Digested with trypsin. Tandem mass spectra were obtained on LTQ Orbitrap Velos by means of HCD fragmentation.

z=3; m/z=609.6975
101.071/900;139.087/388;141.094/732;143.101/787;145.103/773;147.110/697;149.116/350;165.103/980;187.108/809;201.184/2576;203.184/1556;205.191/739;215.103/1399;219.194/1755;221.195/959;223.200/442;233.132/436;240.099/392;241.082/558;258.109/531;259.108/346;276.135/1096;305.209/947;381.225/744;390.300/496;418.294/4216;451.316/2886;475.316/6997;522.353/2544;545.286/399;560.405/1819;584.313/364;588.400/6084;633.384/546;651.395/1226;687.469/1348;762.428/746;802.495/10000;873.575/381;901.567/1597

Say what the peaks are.
101.071 [immonium Q] | 187.108 [int. VD-CO] | 215.103 [int. VD] | 240.099 [int. QE-H2O] | 258.109 [int. QE] | 276.135 [int. FQ] | 305.209 [whole tag] | 381.225 [y4-H2O++] | 390.300 [a1] | 418.294 [b1] | 451.316 [y1] | 475.316 [b2] | 522.353 [y2] | 560.405 [a3] | 588.400 [b3] | 633.384 [y3-H2O] | 651.395 [y3] | 687.469 [b4] | 762.428 [y4-NH3] | 802.495 [b5] | 873.575 [a6] | 901.567 [b6]

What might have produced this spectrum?
* (+304.21)-LGIVDVFQEAK(+304.21) 99%

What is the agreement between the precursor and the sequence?
The calculated m/z equals 609.6994; accordingly, the error equals -3.1 ppm.

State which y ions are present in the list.
y1, y2 and y3.

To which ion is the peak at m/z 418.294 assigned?
m/z 418.294 = b1; the first residue (L), charge 1+.

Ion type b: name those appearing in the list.
b1, b2, b3, b4, b5 and b6.